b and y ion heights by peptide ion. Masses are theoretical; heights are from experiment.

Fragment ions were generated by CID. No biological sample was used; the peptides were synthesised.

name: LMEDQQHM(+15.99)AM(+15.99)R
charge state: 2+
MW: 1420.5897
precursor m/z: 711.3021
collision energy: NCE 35
 Product m/z            I          ion
      524.72          100         y8++
      654.76           84        y10++
      677.29           82          y5+
      805.34           77          y6+
      589.24           70         y9++
     1029.41           50          b8+
      882.38           41          b7+
     1177.47           36          y9+
     1247.49           36         b10+
     1100.45           32          b9+
     1048.43           30          y8+
      933.40           27          y7+
      393.19           25          y3+
      441.69           23         b7++
      467.21           23         y7++
      540.23           23          y4+
      489.20           14          b4+
      624.25           14        b10++
      374.17           11          b3+
      550.73            7         b9++
      245.13            5          b2+
      322.15            5          y2+
      403.18            5         y6++
      617.26            5          b5+
END

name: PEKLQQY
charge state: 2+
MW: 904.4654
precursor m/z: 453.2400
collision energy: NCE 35
 Product m/z            I          ion
      679.38          100          y5+
      596.34           95          b5+
      362.70           75         b6++
      808.42           52          y6+
      227.10           47          b2+
      724.40           46          b6+
      182.08           43          y1+
      310.14           37          y2+
      468.28           32          b4+
      355.20           30          b3+
      298.67           19         b5++
      438.20           16          y3+
      551.28           14          y4+
      340.19           11         y5++
      404.71            3         y6++
END

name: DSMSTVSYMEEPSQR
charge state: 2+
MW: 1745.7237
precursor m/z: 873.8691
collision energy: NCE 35
 Product m/z            I          ion
      487.26          100          y4+
     1126.48           57          y9+
      616.30           40          y5+
     1260.48           39         b11+
      745.35           25          y6+
     1039.45           17          y8+
     1225.55           16         y10+
     1131.43           15         b10+
      621.25            9          b6+
     1002.39            8          b9+
      708.29            5          b7+
     1326.60            4         y11+
      707.32            3        y12++
     1413.63            3         y12+
      390.21            2          y3+
      421.14            2          b4+
      522.19            2          b5+
      772.84            2        y13++
     1572.62            2         b14+
      816.36            1        y14++
     1357.53            1         b12+
END

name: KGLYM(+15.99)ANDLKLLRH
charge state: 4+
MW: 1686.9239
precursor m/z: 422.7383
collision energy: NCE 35
 Product m/z            I          ion
      540.32          100         y9++
      504.80           58         y8++
      462.27           42          b4+
      305.16           38         b5++
      390.27           29         y6++
      447.78           27         y7++
      409.56           16       y10+++
      520.62           14       y13+++
      463.92           12       y11+++
      511.75            9         b9++
      360.55            8        y9+++
      609.31            8          b5+
      613.84            8        y10++
      397.70            7         b7++
      538.35            7          y4+
      299.21            6          b3+
      455.21            6         b8++
      336.87            5        y8+++
      695.37            5        y11++
      269.68            3         y4++
      312.18            3          y2+
      384.20            3       b10+++
      156.08            2          y1+
      260.51            2        y6+++
      333.72            2         y5++
      340.68            2         b6++
      575.80            2        b10++
      632.34            2        b11++
      680.34            2          b6+
      186.12            1          b2+
END

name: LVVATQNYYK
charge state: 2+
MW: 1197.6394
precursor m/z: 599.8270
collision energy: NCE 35
 Product m/z            I          ion
      986.49          100          y8+
      493.75           60         y8++
      887.43           57          y7+
      816.39           46          y6+
      484.31           37          b5+
      213.16           24          b2+
      715.34           17          y5+
      312.23           15          b3+
      383.27            9          b4+
      587.28            9          y4+
      310.18            8          y2+
      889.48            7          b8+
     1052.54            7          b9+
      473.24            4          y3+
      408.70            2         y6++
      543.28            2         y9++
      612.37            2          b6+
      726.41            2          b7+
     1085.56            2          y9+
END

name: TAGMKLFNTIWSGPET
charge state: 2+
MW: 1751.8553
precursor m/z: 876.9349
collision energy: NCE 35
 Product m/z            I          ion
     1077.58          100         b10+
      676.29           87          y6+
     1263.66           62         b11+
     1264.62           39         y11+
     1350.69           32         b12+
      817.41           26        b15++
      490.21           24          y5+
      749.40           22          b7+
     1407.71           20         b13+
      964.49           16          b9+
      346.16           15          y3+
     1004.47           15          y9+
      403.18           14          y4+
      789.38           13          y7+
      790.89           12        y14++
      602.33           10          b6+
      863.44           10          b8+
     1151.54            9         y10+
      890.43            6          y8+
      489.25            3          b5+
      752.88            3        b14++
      762.38            3        y13++
     1392.72            3         y12+
      539.29            2        b10++
      826.41            2        y15++
      361.15            1          b4+
END

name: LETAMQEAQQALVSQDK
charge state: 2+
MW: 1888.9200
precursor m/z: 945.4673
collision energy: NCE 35
 Product m/z            I          ion
      477.23          100          y4+
     1413.70           78         b13+
      576.30           38          y5+
     1087.57           34         y10+
      760.42           29          y7+
     1216.62           29         y11+
     1314.64           29         b12+
      888.48           26          y8+
      689.38           24          y6+
     1344.68           24         y12+
     1016.54           23          y9+
     1130.51           19         b10+
     1201.55           19         b11+
      824.40           13        y15++
     1002.46           13          b9+
     1475.72           11         y13+
      803.36           10          b7+
      874.40           10          b8+
      888.93            7        y16++
      390.20            6          y3+
      546.26            6          b5+
     1500.74            6         b14+
      674.32            5          b6+
     1628.79            4         b15+
     1743.82            4         b16+
      672.84            3        y12++
      738.36            3        y13++
     1546.75            3         y14+
      344.18            2          b3+
      415.22            2          b4+
      544.29            2        y10++
      773.88            2        y14++
     1647.80            1         y15+
END

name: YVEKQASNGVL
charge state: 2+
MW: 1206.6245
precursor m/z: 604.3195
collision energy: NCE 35
 Product m/z            I          ion
      538.77          100        b10++
      489.27           26          y5+
      977.47           17          b9+
      719.37           14          b6+
      945.50           14          y9+
      263.14            7          b2+
      520.28            6          b4+
      806.40            6          b7+
      920.45            6          b8+
      816.46            5          y8+
     1076.54            5         b10+
      392.18            4          b3+
      648.34            4          b5+
      560.30            2          y6+
      688.36            2          y7+
      288.19            1          y3+
      402.23            1          y4+
      473.25            1         y9++
      522.79            1        y10++
END

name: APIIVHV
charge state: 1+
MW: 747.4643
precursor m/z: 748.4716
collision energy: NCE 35
 Product m/z            I          ion
      631.39          100          b6+
      494.33           37          b5+
      467.30           21          y4+
      255.15           19          y2+
      354.21           15          y3+
      395.27           11          b4+
      580.38            7          y5+
      677.43            7          y6+
      282.18            4          b3+
END

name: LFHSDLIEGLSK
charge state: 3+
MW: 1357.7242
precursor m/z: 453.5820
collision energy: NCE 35
 Product m/z            I          ion
      533.29          100          y5+
      713.36           48          b6+
      404.25           44          y4+
      413.73           39         b7++
      323.69           21         y6++
      478.25           20         b8++
      623.33           14        y11++
      646.38           13          y6+
      549.79           11        y10++
      826.45           11          b7+
      357.18           10         b6++
      600.28            9          b5+
      234.14            6          y2+
      267.15            6         y5++
      380.23            6         y7++
      606.82            6        b11++
      347.23            5          y3+
      506.76            5         b9++
      147.11            4          y1+
      199.61            4         b3++
      243.13            4         b4++
      437.75            4         y8++
      485.25            4          b4+
      563.30            4        b10++
      261.16            3          b2+
      300.64            3         b5++
      759.46            2          y7+
      398.22            1          b3+
END